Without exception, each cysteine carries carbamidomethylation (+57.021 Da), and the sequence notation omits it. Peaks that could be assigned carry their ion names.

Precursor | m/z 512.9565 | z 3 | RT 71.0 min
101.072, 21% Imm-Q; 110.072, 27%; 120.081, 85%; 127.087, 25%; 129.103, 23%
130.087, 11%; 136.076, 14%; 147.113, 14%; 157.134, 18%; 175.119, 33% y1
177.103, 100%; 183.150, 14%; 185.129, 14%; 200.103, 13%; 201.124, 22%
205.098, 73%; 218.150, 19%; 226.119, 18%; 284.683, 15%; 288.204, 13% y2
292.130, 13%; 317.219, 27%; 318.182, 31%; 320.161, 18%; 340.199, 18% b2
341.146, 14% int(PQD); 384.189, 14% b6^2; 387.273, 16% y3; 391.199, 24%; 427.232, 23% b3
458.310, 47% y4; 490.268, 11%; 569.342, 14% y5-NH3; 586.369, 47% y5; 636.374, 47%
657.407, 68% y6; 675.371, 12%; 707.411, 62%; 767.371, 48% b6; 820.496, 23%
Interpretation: K[+114.0429]PSPQDIAQAVLR (prob. 99%)
Mods: a diglycine remnant of ubiquitin on K1; Calculated mass: 1535.8420 Da; Cleavages seen: 9 of 12; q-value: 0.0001; Protein: E3 ubiquitin-protein ligase RNF213 (RNF213, Q63HN8); Taxon: Homo sapiens; Neutral mass: 1535.848 Da

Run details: Species sampled: Homo sapiens. Experimental condition: strain: U2OS; material: cells; treatment: MG132 (proteasome inhibitor); dose: 10 µM; time: 4 h; medium: DMEM with 10% fetal bovine serum; extract: diGly (K-ε-GG) antibody enrichment; fraction: pool P1. Cleaved with trypsin. Data were collected with HCD fragmentation on Q Exactive.